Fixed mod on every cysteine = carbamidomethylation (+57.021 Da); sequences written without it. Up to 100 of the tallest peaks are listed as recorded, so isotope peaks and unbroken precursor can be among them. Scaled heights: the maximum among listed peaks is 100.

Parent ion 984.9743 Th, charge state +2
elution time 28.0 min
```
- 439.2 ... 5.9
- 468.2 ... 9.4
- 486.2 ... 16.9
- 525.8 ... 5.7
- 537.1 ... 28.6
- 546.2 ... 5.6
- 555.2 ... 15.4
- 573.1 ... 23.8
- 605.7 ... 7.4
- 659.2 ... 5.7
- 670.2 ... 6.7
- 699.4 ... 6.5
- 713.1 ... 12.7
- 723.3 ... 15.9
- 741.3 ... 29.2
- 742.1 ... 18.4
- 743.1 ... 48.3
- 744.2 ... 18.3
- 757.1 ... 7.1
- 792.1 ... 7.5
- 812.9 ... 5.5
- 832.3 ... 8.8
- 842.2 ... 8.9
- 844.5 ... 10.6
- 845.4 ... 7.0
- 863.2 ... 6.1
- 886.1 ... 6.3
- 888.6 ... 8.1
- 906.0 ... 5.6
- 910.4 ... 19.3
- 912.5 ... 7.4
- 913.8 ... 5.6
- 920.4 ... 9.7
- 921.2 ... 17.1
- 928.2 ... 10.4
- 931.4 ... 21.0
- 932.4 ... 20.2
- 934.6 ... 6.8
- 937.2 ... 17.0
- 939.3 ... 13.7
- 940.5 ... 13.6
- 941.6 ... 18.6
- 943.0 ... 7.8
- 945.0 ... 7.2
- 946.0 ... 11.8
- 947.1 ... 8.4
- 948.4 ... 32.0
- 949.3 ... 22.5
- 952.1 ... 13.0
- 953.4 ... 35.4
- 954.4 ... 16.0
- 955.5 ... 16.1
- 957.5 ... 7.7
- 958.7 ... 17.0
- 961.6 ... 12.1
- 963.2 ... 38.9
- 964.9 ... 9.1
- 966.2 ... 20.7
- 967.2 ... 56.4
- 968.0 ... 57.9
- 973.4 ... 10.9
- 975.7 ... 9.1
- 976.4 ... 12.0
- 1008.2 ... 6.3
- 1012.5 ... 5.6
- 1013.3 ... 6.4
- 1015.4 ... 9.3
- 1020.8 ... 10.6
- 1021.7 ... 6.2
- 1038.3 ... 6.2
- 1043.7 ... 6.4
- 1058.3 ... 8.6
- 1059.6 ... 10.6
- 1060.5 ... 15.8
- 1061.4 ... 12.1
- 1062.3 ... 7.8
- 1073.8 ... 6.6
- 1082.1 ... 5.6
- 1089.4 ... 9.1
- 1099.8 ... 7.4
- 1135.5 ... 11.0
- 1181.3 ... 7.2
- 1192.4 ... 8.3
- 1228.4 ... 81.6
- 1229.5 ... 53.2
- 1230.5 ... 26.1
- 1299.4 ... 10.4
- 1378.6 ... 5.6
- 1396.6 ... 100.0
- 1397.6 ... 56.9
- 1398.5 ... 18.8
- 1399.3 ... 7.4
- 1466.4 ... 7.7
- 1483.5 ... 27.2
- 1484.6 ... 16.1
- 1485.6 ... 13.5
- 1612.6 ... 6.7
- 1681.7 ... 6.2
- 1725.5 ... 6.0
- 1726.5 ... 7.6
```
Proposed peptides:
- TPASESPAPAESTPETATPK (prob. 99%)
Modifications: none | Molecular formula: C83H133N21O34 | Monoisotopic mass: 1967.9324 Da | Matched intensity: 42% | Residues the ladder does not order: A3-S4, P9-A10, P14-T18, P19-K20
Fragment ions: 468.2 is b5-H2O; 486.2 is b5; 555.2 is b6-H2O; 573.1 is b6; 670.2 is b7; 713.1 is a8; 723.3 is b8-H2O; 741.3 is b8; 743.1 is y7; 744.2 is y7 13C; 844.5 is y8; 845.4 is y8 13C; 886.1 is y18²⁺; 931.4 is y9; 934.6 is y19²⁺; 975.7 is parent-H2O²⁺; 1038.3 is b11; 1060.5 is y10; 1061.4 is y10 13C; 1228.4 is y12; 1229.5 is y12 13C; 1299.4 is y13; 1378.6 is y14-H2O; 1396.6 is y14; 1397.6 is y14 13C; 1483.5 is y15; 1484.6 is y15 13C; 1612.6 is y16; 1681.7 is y17-H2O; 1725.5 is b18; 1726.5 is b18 13C

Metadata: Proteolysis was carried out with trypsin. Precursor fragmentation: CID. MS2 resolution: low (0.5 m/z tolerance).